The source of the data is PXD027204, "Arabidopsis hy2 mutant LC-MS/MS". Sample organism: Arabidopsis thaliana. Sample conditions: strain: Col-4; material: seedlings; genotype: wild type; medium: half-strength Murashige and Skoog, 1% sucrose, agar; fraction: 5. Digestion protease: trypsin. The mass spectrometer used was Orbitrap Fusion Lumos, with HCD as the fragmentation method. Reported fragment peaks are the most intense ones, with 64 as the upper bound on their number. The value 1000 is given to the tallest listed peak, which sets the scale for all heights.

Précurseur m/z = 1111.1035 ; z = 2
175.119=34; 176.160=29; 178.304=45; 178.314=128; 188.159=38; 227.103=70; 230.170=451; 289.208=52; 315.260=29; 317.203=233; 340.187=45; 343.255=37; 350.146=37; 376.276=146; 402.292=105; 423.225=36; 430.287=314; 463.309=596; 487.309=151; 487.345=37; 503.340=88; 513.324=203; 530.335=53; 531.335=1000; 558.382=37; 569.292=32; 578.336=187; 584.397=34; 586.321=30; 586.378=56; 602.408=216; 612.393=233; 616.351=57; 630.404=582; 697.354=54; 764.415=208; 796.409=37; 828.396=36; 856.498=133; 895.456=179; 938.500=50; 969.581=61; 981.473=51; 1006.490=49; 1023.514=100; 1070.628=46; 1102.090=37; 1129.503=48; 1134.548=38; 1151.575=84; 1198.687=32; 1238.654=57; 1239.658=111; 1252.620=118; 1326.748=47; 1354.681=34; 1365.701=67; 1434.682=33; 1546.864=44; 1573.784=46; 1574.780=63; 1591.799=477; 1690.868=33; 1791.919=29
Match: [TMT6plex]-SLTVPELTQQMWDSK[TMT6plex], 99%
Calculated mass: 2220.1866 Da | Observed mass: 2220.192 Da | Residues the ladder does not order: P5-E6
Peak identities:
y1 376.276
y2 463.309
y3 578.336
y4 764.415
y5 895.456
y6 1023.514
y7 1151.575
y8 1252.620
y9 1365.701
y11 1591.799
y11^2 796.409
y12 1690.868
y13 1791.919
b1 317.203
b2 430.287
b3 531.335
b4 630.404
b6 856.498
b7 969.581
b8 1070.628
b9 1198.687
b10 1326.748
y6-NH3 1006.490
y7-NH3 1134.548
y11-H2O 1573.784
y11-NH3 1574.780
b3-H2O 513.324
b4-H2O 612.393
a1 289.208
a2 402.292
a3 503.340
a4 602.408
precursor-H2O^2 1102.090
int(PE) 227.103
int(PEL) 340.187
int(PELTQ) 569.292
int(PELTQQ) 697.354
cleaved tag 230.170